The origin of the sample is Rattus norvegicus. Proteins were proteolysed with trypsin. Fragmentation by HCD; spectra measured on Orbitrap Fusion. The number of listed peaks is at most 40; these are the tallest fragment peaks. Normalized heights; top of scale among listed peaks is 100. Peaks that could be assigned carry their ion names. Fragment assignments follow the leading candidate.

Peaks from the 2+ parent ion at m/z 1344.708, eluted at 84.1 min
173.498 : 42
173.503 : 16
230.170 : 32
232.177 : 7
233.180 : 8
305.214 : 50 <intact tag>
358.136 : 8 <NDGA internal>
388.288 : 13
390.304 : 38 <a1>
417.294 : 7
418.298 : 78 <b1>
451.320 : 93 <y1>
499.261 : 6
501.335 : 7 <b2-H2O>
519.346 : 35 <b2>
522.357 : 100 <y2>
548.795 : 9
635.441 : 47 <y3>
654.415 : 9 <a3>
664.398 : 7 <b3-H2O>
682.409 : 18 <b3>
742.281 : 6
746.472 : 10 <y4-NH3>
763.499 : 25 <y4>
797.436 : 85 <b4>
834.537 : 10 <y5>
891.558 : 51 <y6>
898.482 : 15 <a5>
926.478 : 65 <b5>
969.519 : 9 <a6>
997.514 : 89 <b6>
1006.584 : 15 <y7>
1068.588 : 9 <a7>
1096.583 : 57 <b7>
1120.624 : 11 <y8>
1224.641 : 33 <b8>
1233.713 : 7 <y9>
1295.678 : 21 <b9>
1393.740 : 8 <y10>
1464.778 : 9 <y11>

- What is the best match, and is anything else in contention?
  1. [TMTpro]-LTYDEAVQAC[Carbamidomethyl]LNDGAQIAK[TMTpro] 0.99

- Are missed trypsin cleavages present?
  Zero.

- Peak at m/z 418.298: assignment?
  Assignment for m/z 418.298: b1, i.e. the first residue (L), charge 1+.